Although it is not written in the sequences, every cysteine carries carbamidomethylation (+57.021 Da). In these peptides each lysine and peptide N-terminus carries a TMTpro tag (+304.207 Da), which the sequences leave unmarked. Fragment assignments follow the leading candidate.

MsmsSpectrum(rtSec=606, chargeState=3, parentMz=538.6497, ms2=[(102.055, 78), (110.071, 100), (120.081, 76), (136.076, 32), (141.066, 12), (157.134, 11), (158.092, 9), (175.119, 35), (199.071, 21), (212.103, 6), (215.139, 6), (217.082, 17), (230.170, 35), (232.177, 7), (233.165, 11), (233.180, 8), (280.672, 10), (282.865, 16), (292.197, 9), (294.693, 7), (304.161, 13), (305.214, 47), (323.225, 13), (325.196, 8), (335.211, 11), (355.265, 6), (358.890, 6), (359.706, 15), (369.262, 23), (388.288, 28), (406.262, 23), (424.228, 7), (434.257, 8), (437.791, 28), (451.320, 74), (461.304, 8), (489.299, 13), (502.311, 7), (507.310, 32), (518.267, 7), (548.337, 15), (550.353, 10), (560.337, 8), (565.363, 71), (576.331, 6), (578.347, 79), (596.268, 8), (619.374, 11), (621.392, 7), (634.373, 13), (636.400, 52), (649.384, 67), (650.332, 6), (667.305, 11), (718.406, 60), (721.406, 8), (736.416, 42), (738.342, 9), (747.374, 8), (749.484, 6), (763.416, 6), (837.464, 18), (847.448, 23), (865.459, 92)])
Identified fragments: 102.055: imm E, 199.071: int(SE-H2O), 217.082: int(SE), 305.214: tag ion, 406.262: b1, 451.320: y1, 489.299: b2-H2O, 507.310: b2, 548.337: y2-NH3, 550.353: a3, 560.337: b3-H2O, 565.363: y2, 578.347: b3, 619.374: y3-NH3, 621.392: a4, 636.400: y3, 649.384: b4, 718.406: b5-H2O, 736.416: b5, 749.484: y4, 837.464: a6, 847.448: b6-H2O, 865.459: b6
Top hit: TTAASELANK (confident)
Mods: only the fixed ones | Calculated monoisotopic mass: 1612.9281 Da | Bond coverage: 9 of 9 | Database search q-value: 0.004

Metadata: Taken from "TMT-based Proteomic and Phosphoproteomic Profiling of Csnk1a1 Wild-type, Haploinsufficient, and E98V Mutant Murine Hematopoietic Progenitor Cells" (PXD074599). This one is from Mus musculus. Sample conditions: material: hematopoietic progenitor cells; extract: total proteome; mixed genotypes: Csnk1a1 wild type, heterozygous floxed, haploinsufficient, E98V mutant; fraction: 28. Protein digestion was performed with trypsin. For these measurements the instrument was Orbitrap Exploris 480 and fragmentation was done by HCD.